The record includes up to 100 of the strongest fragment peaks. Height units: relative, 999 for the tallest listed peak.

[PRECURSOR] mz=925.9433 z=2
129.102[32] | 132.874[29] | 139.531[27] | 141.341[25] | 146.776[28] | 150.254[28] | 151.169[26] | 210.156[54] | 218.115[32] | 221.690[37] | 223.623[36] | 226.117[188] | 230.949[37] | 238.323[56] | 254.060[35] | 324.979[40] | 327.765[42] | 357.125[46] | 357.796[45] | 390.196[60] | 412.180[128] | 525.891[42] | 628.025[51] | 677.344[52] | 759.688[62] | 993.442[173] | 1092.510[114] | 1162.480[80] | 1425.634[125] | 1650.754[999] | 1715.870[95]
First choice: ISPQADFVNSDSTVENK (90%)
Calculated mass: 1849.8694 Da | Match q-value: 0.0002 | Precursor neutral mass: 1849.872 Da
Labelled peaks: 390.20 y3, 677.34 y6, 993.44 y9, 1092.51 y10, 1425.63 y13, 1650.75 y15, 129.10 y1-H2O, 226.12 internal PQ, 412.18 internal PQAD

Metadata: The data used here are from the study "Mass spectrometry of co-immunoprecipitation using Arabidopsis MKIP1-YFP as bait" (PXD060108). organism=Arabidopsis thaliana. Soluble leaf proteins immunoprecipitated with anti-YFP µMACS beads; TCA precipitation, microwave trypsin digestion, optional Phoenix cleanup; nanoAcquity C18 90-min gradient, Q Exactive DDA top12 HCD; MaxQuant. Recorded for this sample: strain: Col-0; extract: anti-YFP co-immunoprecipitate. Enzyme: trypsin. MS/MS acquired on Q Exactive. Where isotope peaks gave a fragment's charge, it was converted to its singly charged m/z.